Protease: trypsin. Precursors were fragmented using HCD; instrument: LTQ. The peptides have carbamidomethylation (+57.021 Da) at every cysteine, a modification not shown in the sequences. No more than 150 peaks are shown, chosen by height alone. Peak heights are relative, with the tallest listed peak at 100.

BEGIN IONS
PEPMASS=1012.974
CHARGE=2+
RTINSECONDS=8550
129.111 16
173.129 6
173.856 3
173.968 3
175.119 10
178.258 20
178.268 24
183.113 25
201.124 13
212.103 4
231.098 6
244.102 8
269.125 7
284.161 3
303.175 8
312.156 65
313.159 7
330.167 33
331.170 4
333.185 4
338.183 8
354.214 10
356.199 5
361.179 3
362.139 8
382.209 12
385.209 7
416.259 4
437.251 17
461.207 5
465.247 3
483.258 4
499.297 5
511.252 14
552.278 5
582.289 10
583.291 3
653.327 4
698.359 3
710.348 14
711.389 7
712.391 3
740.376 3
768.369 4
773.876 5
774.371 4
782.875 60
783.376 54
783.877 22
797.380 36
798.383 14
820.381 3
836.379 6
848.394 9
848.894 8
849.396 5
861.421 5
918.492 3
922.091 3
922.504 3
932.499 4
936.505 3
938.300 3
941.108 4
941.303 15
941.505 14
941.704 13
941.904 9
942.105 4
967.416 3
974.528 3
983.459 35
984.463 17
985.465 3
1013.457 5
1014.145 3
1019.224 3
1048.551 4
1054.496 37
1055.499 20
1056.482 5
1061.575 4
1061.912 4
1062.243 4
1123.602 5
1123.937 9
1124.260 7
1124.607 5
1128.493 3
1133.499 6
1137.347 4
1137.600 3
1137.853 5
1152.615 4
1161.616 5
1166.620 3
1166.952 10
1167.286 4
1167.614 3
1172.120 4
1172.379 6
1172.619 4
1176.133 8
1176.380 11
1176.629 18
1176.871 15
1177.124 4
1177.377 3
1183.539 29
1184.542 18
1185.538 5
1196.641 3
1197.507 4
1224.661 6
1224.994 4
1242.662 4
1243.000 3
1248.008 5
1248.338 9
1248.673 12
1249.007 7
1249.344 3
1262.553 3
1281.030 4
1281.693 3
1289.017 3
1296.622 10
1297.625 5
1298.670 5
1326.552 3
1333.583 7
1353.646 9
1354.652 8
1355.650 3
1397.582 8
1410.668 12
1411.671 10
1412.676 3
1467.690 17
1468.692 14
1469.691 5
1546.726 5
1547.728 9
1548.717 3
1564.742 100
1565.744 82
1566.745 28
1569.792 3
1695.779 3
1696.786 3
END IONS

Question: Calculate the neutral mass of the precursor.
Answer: The m/z less the proton mass (1.00728), all multiplied by 2, is 2023.933 Da.

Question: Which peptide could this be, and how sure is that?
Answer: VTEMPGGGLEAWSGTDVYR [99%]

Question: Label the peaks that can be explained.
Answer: 173.129 is a2 | 175.119 is y1 | 183.113 is b2-H2O | 201.124 is b2 | 212.103 is internal PGG | 231.098 is internal TE | 269.125 is internal PGGG | 312.156 is b3-H2O | 313.159 is b3-H2O iso1 | 330.167 is b3 | 331.170 is b3 iso1 | 338.183 is y2 | 362.139 is internal TEM | 382.209 is internal PGGGL | 437.251 is y3 | 461.207 is b4 | 511.252 is internal PGGGLE | 552.278 is y4 | 653.327 is y5 | 710.348 is y6 | 773.876 is y15-H2O^2+ | 774.371 is y15-H2O^2+ iso1 | 782.875 is y15^2+ | 783.376 is y15^2+ iso1 | 783.877 is y15^2+ iso2 | 797.380 is y7 | 798.383 is y7 iso1 | 848.394 is y16^2+ | 848.894 is y16^2+ iso1 | 849.396 is y16^2+ iso2 | 983.459 is y8 | 984.463 is y8 iso1 | 985.465 is y8 iso2 | 1054.496 is y9 | 1055.499 is y9 iso1 | 1183.539 is y10 | 1184.542 is y10 iso1 | 1185.538 is y10 iso2 | 1296.622 is y11 | 1297.625 is y11 iso1 | 1353.646 is y12 | 1354.652 is y12 iso1 | 1355.650 is y12 iso2 | 1410.668 is y13 | 1411.671 is y13 iso1 | 1412.676 is y13 iso2 | 1467.690 is y14 | 1468.692 is y14 iso1 | 1469.691 is y14 iso2 | 1546.726 is y15-H2O | 1547.728 is y15-NH3 | 1564.742 is y15 | 1565.744 is y15 iso1 | 1566.745 is y15 iso2 | 1695.779 is y16 | 1696.786 is y16 iso1

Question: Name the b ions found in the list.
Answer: b2, b3 and b4.

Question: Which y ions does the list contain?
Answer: y1, y2, y3, y4, y5, y6, y7, y8, y9, y10, y11, y12, y13, y14, y15 and y16.

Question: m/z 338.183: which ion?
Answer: m/z 338.183 is assigned as y2, that is, the last 2 residues (YR), charge 1+.